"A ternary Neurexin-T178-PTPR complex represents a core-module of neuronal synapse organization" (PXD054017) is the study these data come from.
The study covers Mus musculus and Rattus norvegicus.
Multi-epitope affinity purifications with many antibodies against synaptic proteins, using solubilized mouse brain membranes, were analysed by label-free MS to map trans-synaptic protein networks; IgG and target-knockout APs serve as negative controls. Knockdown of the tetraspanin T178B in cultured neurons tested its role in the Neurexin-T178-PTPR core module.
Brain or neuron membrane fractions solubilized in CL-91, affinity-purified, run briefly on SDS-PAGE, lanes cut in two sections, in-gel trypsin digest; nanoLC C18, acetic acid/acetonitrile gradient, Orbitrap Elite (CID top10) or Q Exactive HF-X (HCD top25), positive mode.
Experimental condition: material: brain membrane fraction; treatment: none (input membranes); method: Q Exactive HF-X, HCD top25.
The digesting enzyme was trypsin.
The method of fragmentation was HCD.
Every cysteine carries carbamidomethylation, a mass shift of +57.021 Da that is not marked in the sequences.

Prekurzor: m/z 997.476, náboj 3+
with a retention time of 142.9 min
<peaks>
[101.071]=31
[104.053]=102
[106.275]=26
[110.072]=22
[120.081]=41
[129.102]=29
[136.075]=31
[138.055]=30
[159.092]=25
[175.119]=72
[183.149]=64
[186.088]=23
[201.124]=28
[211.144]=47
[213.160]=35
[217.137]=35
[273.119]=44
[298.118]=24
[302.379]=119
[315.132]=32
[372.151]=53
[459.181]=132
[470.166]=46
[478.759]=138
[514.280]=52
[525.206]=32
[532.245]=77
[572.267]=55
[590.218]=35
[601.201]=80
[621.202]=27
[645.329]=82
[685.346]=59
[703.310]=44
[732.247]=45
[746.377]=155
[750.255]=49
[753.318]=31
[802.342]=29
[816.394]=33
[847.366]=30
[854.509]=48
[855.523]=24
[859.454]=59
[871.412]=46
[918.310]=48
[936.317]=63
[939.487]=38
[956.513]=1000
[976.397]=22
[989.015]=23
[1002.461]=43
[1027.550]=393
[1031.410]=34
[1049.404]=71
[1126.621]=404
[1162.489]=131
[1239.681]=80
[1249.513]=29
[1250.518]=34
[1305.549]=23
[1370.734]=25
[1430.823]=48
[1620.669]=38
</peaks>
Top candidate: EWN[+0.9840]GMMGELLSGQADMIVAPLTINNER
Probability correct: 95%
Mods: deamidation on N3
Molecular formula: C127H204N34O43S3
Monoisotopic mass: 2989.3984 Da
Share of listed intensity explained: 75%
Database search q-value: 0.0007
Precursor neutral mass: 2989.406 Da
Order not fixed by the main ion series: E1-M6, G7-E8, G12-D15, M16-I17, N24-E26
Ion assignments:
<peaks>
[101.071]=31 (imm Q)
[104.053]=102 (imm M)
[106.275]=26 (?)
[110.072]=22 (?)
[120.081]=41 (?)
[129.102]=29 (?)
[136.075]=31 (?)
[138.055]=30 (?)
[159.092]=25 (imm W)
[175.119]=72 (y1)
[183.149]=64 (internal-PL-CO)
[186.088]=23 (internal-GQ)
[201.124]=28 (internal-LS)
[211.144]=47 (internal-PL)
[213.160]=35 (internal-IV)
[217.137]=35 (?)
[273.119]=44 (internal-SGQ)
[298.118]=24 (b2-H2O)
[302.379]=119 (?)
[315.132]=32 (internal-QAD)
[372.151]=53 (internal-GQAD)
[459.181]=132 (?)
[470.166]=46 (b4-H2O)
[478.759]=138 (y8++)
[514.280]=52 (y9++)
[525.206]=32 (?)
[532.245]=77 (y4)
[572.267]=55 (?)
[590.218]=35 (?)
[601.201]=80 (b5-H2O)
[621.202]=27 (?)
[645.329]=82 (y5)
[685.346]=59 (?)
[703.310]=44 (?)
[732.247]=45 (b6-H2O)
[746.377]=155 (y6)
[750.255]=49 (b6)
[753.318]=31 (?)
[802.342]=29 (?)
[816.394]=33 (?)
[847.366]=30 (?)
[854.509]=48 (?)
[855.523]=24 (?)
[859.454]=59 (y7)
[871.412]=46 (?)
[918.310]=48 (b8-H2O)
[936.317]=63 (b8)
[939.487]=38 (y8-NH3)
[956.513]=1000 (y8)
[976.397]=22 (?)
[989.015]=23 (?)
[1002.461]=43 (?)
[1027.550]=393 (y9)
[1031.410]=34 (?)
[1049.404]=71 (b9)
[1126.621]=404 (y10)
[1162.489]=131 (b10)
[1239.681]=80 (?)
[1249.513]=29 (b11)
[1250.518]=34 (b11 M+1)
[1305.549]=23 (?)
[1370.734]=25 (y12)
[1430.823]=48 (?)
[1620.669]=38 (b15)
</peaks>